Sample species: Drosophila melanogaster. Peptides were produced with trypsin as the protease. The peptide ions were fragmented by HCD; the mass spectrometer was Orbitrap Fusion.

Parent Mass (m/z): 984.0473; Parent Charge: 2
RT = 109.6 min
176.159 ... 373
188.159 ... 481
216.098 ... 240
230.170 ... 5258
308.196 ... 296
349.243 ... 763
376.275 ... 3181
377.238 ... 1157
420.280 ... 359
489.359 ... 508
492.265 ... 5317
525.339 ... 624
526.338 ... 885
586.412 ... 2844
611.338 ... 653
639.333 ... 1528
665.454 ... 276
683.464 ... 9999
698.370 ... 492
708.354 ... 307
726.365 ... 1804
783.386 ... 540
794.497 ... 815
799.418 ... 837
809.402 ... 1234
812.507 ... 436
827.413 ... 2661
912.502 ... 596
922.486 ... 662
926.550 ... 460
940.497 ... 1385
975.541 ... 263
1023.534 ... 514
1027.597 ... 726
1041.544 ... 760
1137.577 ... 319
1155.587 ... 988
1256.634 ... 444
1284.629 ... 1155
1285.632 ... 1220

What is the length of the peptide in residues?
13 residues.

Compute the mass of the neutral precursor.
1966.080 Da, where the mass equals 2 times (m/z − 1.00728).

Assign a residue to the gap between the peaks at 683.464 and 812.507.
Observed difference: 129.043. Matching residue: glutamate (E). Residue mass: 129.043.

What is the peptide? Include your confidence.
1) [TMT6plex]-FDFSTITNEPPLK[TMT6plex] (prob. 99%)

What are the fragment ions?
internal TN	216.098
cleaved tag	230.170
internal PPL	308.196
a1	349.243
y1	376.275
b1	377.238
y2	489.359
b2	492.265
y3	586.412
a3	611.338
b3	639.333
y4-H2O	665.454
y4	683.464
a4	698.370
b4-H2O	708.354
b4	726.365
y5-H2O	794.497
a5	799.418
b5-H2O	809.402
y5	812.507
b5	827.413
a6	912.502
b6-H2O	922.486
y6	926.550
b6	940.497
precursor-NH3(2+)	975.541
b7-H2O	1023.534
y7	1027.597
b7	1041.544
b8-H2O	1137.577
b8	1155.587
a9	1256.634
b9	1284.629
b9 iso1	1285.632

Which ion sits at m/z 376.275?
The peak at m/z 376.275 belongs to y1, i.e. the last residue (K), charge 1+.